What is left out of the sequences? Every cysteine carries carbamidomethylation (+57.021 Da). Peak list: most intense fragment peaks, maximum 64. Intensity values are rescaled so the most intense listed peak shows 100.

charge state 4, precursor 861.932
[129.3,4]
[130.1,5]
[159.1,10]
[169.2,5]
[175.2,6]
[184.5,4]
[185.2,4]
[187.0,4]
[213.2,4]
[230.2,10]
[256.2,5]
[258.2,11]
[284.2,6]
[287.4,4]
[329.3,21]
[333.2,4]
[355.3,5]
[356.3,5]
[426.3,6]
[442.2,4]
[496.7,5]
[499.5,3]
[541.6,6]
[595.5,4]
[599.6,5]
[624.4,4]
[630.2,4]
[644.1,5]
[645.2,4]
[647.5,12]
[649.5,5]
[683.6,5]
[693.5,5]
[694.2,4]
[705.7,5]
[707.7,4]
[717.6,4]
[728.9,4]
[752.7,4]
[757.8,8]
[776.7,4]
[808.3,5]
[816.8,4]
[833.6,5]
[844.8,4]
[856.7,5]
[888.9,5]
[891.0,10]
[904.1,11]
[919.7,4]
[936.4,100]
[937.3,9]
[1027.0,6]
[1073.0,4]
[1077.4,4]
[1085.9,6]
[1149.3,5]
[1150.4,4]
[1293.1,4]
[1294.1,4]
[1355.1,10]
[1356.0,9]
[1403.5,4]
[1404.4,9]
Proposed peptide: WAALVVPPGEEQSYTCHVQHEGLQEPLTLR
Certainty: highly likely, 90%
Not ruled out: none found
Mods: only the fixed ones
Molecular formula: C153H234N42O47S
Monoisotopic mass: 3443.6932 Da
Intensity explained: 19%
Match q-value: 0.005
Observed mass: 3443.699 Da
Order not fixed by the main ion series: W1-A2, L4-V5, P8-L23, Q24-E25, P26-L29
Peak annotations: 159.1 [imm. W], 175.2 [y1], 230.2 [a2], 258.2 [b2], 329.3 [b3], 541.6 [b5], 599.6 [y5], 856.7 [y7], 1355.1 [y23(2+)], 1403.5 [y24(2+)]

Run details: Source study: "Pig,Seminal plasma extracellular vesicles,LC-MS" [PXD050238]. Organism of origin: Sus scrofa domesticus. Sample conditions: strain: Yorkshire; material: seminal plasma extracellular vesicles; extract: ultracentrifugation-isolated vesicles, urea lysis, FASP trypsin digest. Digestion protease: trypsin. The mass spectrometer used was Orbitrap Fusion, with HCD as the fragmentation method. The fragment scans are low resolution (about ±0.5 m/z).